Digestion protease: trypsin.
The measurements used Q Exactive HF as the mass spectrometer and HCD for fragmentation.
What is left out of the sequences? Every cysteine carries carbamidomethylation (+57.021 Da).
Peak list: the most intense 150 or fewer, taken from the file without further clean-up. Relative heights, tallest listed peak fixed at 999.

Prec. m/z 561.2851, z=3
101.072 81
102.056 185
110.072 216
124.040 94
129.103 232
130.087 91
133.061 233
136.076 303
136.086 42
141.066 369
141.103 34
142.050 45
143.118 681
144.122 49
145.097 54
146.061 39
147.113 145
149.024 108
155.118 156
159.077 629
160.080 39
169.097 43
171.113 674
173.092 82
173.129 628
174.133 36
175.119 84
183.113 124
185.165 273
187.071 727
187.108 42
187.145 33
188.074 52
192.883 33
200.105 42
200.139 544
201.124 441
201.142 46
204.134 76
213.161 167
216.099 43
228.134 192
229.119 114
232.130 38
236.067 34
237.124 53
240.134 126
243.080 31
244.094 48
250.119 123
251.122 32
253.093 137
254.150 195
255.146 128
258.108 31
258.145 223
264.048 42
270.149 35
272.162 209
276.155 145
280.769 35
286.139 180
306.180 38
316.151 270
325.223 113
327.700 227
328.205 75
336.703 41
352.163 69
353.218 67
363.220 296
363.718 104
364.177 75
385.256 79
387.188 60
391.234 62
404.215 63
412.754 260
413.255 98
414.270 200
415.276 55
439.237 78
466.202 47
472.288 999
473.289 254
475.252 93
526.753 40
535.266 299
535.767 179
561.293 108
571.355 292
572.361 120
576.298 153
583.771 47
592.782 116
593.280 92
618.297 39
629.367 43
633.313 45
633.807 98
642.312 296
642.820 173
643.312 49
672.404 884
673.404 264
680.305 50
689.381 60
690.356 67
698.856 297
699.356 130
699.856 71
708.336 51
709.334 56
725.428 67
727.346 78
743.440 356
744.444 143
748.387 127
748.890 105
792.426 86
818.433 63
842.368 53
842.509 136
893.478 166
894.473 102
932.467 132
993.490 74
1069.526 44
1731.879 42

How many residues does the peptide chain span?
Peptide length = 15 residues.

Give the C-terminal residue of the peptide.
Residue: lysine (K).

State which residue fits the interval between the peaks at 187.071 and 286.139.
Observed difference: 99.068. Matching residue: valine (V). Residue mass: 99.068.

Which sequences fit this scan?
- GEVLVDHNELTAQEK, 99%

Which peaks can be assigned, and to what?
y1 (147.113), y2 (276.155), y3 (404.215), y4 (475.252), y5 (576.298), y6 (689.381), y7 (818.433), y8 (932.467), y9 (1069.526), y9 2+ (535.266), y10 2+ (592.782), y11 2+ (642.312), y12 2+ (698.856), y13 2+ (748.387), b2 (187.071), b3 (286.139), y1-H2O (129.103), y1-NH3 (130.087), y3-NH3 (387.188), y9-NH3 2+ (526.753), y10-H2O 2+ (583.771), y11-H2O 2+ (633.313), y11-NH3 2+ (633.807), a2 (159.077), a3 (258.145), int VDH (352.163), int VDHN (466.202), Q immonium (101.072), E immonium (102.056), H immonium (110.072), a2 isotope (160.080), b2 isotope (188.074), y9 2+ isotope (535.767), y10 2+ isotope (593.280), y12 2+ isotope (699.356), y12 2+ 2nd isotope (699.856), y13 2+ isotope (748.890)

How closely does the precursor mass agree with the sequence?
Calculated m/z: 561.2846; error: +0.9 ppm.

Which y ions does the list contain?
y1, y2, y3, y4, y5, y6, y7, y8, y9, y10, y11, y12 and y13.

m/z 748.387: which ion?
m/z 748.387 is assigned as y13 2+, that is, the last 13 residues (VLVDHNELTAQEK), charge 2+.

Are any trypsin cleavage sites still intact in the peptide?
None.